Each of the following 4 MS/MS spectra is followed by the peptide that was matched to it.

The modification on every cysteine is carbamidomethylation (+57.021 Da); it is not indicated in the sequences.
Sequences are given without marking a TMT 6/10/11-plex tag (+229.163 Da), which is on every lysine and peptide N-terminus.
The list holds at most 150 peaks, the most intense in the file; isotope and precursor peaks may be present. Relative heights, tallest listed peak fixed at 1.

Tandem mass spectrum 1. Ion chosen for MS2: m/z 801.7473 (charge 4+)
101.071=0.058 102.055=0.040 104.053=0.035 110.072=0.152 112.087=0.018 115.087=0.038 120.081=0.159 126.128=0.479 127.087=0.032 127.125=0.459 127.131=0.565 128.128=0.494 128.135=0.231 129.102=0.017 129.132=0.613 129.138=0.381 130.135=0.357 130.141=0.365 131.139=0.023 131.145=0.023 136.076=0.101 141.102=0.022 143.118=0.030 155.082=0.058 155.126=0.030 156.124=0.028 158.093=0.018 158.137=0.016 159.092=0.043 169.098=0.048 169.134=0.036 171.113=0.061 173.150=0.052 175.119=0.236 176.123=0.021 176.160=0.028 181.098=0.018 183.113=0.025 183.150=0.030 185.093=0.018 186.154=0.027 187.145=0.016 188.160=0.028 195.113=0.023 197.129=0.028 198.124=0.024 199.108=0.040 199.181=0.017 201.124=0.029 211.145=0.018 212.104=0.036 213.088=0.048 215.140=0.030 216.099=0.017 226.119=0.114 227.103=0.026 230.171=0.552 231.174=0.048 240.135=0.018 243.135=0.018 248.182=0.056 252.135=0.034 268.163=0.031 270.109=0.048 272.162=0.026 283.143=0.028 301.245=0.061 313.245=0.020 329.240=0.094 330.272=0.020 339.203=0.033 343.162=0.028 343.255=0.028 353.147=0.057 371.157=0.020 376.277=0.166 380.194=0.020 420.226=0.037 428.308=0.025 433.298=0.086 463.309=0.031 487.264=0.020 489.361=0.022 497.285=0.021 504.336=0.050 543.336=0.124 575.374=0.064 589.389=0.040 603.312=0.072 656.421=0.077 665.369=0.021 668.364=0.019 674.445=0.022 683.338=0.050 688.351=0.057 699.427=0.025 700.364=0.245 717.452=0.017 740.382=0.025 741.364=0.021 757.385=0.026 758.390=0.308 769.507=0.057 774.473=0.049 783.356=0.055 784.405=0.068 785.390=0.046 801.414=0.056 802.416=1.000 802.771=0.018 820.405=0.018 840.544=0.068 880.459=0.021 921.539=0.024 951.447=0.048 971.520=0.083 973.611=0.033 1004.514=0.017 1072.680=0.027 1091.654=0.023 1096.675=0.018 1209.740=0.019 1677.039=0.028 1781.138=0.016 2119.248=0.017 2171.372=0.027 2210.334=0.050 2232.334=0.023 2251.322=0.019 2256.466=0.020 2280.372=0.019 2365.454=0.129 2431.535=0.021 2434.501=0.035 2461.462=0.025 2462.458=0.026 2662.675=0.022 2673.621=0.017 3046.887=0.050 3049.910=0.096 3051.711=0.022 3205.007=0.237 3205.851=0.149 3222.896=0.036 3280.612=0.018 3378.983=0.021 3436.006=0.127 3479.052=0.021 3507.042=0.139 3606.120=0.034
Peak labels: y1 (376.277); y2 (433.298); y4 (589.389); y6 (717.452); y7 (774.473); y8 (921.539); y10 (1091.654); b1 (329.240); b2 (428.308); b3 (543.336); b4 (656.421); b5 (769.507); b6 (840.544); y19-NH3++ (1209.740); a1 (301.245); immonium F (120.081); immonium Y (136.076); tag ion (230.171); tag reporter (126.128); tag reporter (127.125); tag reporter (127.131); tag reporter (128.128); tag reporter (128.135); tag reporter (129.132); tag reporter (129.138); tag reporter (130.135); tag reporter (130.141); tag reporter (131.139); tag reporter (131.145); tag ion M+1 (231.174)
Match: VVDLLAPYAKGGKIGLFGGAGVGK
Probability correct: 99%
Runners-up: -

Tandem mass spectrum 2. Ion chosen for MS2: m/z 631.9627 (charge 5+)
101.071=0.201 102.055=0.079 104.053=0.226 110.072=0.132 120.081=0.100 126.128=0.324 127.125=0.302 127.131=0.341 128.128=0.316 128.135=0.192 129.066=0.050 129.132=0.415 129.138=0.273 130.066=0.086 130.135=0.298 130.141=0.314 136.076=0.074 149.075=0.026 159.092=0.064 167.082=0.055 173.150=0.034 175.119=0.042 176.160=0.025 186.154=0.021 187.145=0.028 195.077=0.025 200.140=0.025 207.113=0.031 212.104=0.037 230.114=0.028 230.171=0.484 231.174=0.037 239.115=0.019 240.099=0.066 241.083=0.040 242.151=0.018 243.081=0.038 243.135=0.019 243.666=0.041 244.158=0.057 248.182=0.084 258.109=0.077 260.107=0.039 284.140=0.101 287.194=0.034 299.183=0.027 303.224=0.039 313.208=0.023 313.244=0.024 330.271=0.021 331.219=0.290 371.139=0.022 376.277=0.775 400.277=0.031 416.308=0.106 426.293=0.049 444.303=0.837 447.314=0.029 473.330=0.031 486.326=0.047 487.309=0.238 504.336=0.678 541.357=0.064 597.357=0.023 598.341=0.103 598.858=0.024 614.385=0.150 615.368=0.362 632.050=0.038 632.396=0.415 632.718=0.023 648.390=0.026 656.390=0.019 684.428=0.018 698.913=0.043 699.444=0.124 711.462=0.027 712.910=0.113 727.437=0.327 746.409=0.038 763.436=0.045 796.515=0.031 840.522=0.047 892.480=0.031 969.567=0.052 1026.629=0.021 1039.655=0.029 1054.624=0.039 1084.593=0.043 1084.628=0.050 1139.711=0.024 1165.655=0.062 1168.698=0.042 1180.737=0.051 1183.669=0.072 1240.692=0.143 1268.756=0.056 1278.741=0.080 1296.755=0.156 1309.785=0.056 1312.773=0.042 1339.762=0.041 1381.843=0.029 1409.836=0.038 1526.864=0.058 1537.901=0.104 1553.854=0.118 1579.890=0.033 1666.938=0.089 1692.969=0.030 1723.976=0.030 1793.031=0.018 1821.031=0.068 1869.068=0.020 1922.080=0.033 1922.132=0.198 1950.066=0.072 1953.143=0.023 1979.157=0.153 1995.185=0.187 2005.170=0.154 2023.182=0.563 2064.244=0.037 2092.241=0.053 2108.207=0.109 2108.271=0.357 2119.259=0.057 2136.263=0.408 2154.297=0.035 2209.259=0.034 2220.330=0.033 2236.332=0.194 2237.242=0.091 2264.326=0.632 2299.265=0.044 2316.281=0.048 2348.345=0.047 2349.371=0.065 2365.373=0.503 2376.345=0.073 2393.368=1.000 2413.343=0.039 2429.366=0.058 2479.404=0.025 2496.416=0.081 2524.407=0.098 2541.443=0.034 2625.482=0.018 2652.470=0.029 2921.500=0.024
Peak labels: y1 (376.277); y2 (504.336); y4 (763.436); y5 (892.480); y15 (2316.281); y16 (2429.366); b1 (331.219); b2 (444.303); b3 (541.357); b4 (727.437); b5 (840.522); b6 (969.567); b7 (1084.593); b8 (1240.692); b9 (1339.762); b12 (1922.132); b13 (2023.182); b14 (2136.263); b15 (2264.326); b16 (2393.368); b17 (2524.407); b18 (2652.470); y2-H2O (486.326); y2-NH3 (487.309); y2-NH3++ (244.158); y3-H2O (614.385); y3-NH3 (615.368); y4-NH3 (746.409); y15-NH3 (2299.265); b2-H2O (426.293); b13-H2O (2005.170); b16-NH3 (2376.345); a1 (303.224); a2 (416.308); a4 (699.444); a13 (1995.185); a14 (2108.271); a15 (2236.332); a16 (2365.373); a17 (2496.416); int. QE-CO (230.114); int. QE-H2O (240.099); int. IQ (242.151); int. LE (243.135); int. QE (258.109); int. MQ (260.107); int. PW (284.140); int. PQKT (684.428); immonium Q (101.071); immonium E (102.055); immonium M (104.053); immonium W (159.092); tag ion (230.171); tag reporter (126.128); tag reporter (127.125); tag reporter (127.131); tag reporter (128.128); tag reporter (128.135); tag reporter (129.132); tag reporter (129.138); tag reporter (130.135); tag reporter (130.141); tag ion M+1 (231.174)
Match: TIPWLEDRVPQKTIQEMQQK
Probability correct: 99%
Runners-up: -

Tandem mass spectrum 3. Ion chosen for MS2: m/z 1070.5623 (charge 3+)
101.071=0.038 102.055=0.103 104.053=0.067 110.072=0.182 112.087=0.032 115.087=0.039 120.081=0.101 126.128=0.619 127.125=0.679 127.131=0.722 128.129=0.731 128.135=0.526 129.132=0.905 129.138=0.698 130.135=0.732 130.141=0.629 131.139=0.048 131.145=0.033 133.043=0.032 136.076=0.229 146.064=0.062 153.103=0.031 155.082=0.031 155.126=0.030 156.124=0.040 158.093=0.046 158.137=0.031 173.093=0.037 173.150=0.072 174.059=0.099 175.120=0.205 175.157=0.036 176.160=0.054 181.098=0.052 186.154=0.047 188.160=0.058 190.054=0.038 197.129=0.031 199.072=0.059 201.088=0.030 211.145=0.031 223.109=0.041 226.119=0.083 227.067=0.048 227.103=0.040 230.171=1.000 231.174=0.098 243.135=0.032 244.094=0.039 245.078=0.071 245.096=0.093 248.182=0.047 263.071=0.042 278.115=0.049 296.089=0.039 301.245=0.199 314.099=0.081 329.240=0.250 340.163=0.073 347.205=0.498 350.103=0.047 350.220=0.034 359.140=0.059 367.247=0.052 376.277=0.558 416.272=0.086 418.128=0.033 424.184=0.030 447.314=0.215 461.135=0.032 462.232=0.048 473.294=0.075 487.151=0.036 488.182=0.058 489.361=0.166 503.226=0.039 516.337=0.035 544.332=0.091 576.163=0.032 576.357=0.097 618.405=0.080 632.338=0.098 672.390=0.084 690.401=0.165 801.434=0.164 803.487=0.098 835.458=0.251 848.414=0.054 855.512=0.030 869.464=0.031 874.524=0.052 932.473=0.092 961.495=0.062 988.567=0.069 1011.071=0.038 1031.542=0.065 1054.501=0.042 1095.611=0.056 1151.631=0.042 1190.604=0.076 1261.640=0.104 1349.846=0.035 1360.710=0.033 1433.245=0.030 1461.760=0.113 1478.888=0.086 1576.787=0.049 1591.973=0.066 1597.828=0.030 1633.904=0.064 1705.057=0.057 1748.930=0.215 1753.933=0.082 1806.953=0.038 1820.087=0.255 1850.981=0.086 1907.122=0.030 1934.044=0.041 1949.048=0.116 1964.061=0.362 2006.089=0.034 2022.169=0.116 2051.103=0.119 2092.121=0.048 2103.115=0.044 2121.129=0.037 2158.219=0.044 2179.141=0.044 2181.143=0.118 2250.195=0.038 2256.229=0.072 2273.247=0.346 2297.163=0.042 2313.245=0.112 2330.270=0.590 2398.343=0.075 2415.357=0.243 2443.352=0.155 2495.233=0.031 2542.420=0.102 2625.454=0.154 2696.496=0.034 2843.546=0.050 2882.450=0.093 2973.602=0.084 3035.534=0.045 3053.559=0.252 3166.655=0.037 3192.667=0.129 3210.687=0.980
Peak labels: y1 (175.120); y3 (347.205); y4 (462.232); y6 (632.338); y8 (848.414); y9 (961.495); y11 (1190.604); y12 (1261.640); y13 (1360.710); y14 (1461.760); y15 (1576.787); y16 (1934.044); y18 (2092.121); y19 (2179.141); b1 (329.240); b2 (416.272); b3 (473.294); b4 (544.332); b5 (672.390); b6 (801.434); b7 (932.473); b8 (1031.542); b12 (1633.904); b13 (1748.930); b15 (1949.048); b17 (2121.129); y1-NH3 (158.093); y4-NH3++ (223.109); b17-H2O (2103.115); a1 (301.245); a4 (516.337); immonium Q (101.071); immonium E (102.055); immonium M (104.053); immonium R-NH3 (112.087); tag ion (230.171); tag reporter (126.128); tag reporter (127.125); tag reporter (127.131); tag reporter (128.129); tag reporter (128.135); tag reporter (129.132); tag reporter (129.138); tag reporter (130.135); tag reporter (130.141); tag reporter (131.139); tag reporter (131.145); tag ion M+1 (231.174)
Match: VSGAQEMVSSAKDTVATQLSEAVDATR
Probability correct: 99%
Runners-up: -

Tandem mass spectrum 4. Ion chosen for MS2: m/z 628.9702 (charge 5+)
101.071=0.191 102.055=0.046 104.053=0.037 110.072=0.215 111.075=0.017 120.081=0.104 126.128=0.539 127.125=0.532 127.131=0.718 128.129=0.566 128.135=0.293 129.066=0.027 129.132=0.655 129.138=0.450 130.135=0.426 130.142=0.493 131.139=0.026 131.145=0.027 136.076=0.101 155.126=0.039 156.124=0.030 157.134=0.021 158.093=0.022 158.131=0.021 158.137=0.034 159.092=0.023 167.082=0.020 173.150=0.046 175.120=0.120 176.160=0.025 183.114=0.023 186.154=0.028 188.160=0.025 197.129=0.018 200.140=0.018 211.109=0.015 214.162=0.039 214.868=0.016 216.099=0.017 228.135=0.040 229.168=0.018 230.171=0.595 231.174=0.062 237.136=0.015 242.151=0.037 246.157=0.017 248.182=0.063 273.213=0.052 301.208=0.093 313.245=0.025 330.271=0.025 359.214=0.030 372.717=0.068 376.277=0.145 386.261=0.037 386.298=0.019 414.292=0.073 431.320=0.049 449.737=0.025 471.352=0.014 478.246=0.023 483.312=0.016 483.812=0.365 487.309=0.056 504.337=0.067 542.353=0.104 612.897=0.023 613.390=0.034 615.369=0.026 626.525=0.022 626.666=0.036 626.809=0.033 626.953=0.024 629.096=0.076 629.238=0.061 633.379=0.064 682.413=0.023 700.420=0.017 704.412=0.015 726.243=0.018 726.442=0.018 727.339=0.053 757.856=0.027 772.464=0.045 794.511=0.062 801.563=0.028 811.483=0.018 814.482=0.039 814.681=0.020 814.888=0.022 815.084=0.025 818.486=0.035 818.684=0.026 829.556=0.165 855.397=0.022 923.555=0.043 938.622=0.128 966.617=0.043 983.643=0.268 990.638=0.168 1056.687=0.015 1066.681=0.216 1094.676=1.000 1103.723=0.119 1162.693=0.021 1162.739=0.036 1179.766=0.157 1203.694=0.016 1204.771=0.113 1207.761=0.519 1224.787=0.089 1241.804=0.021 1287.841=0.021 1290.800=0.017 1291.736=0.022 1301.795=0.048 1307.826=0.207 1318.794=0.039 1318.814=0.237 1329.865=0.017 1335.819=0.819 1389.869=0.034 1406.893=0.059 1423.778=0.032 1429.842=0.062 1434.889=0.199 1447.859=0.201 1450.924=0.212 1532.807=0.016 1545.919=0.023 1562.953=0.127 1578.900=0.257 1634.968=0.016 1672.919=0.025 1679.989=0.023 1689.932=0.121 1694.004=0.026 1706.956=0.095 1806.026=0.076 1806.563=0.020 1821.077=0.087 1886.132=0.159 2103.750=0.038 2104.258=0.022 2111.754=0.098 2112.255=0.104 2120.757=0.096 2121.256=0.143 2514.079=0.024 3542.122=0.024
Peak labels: y1 (376.277); y2 (504.337); y3 (633.379); y4 (990.638); y5 (1103.723); y6 (1204.771); y7 (1318.814); y8 (1447.859); y9 (1578.900); y10 (1706.956); y11 (1806.026); b1 (359.214); b3 (829.556); b4 (966.617); b4++ (483.812); b5 (1094.676); b6 (1207.761); b7 (1335.819); b8 (1434.889); b9 (1562.953); b10 (1694.004); y2-NH3 (487.309); y3-H2O (615.369); y7-NH3 (1301.795); y8-H2O (1429.842); y10-NH3 (1689.932); b7-NH3 (1318.794); b9-NH3 (1545.919); a3 (801.563); a4 (938.622); a5 (1066.681); a6 (1179.766); a7 (1307.826); a8 (1406.893); int. QV-CO (200.140); int. NT (216.099); int. QV (228.135); int. QL (242.151); int. LK (471.352); immonium Q (101.071); immonium E (102.055); immonium M (104.053); immonium H (110.072); tag ion (230.171); tag reporter (126.128); tag reporter (127.125); tag reporter (127.131); tag reporter (128.129); tag reporter (128.135); tag reporter (129.132); tag reporter (129.138); tag reporter (130.135); tag reporter (130.142); tag reporter (131.139); tag reporter (131.145); immonium H M+1 (111.075); tag ion M+1 (231.174)
Match: ELKHQLQVQMENTLKEQK
Probability correct: 99%
Runners-up: -

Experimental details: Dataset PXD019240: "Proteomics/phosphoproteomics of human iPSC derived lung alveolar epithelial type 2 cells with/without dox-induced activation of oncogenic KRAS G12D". The sample was prepared from Homo sapiens. The digestion used trypsin. Analysis was carried out on Q Exactive HF-X. Multiply charged fragments may be listed at their singly charged m/z, since the data were charge-deconvoluted.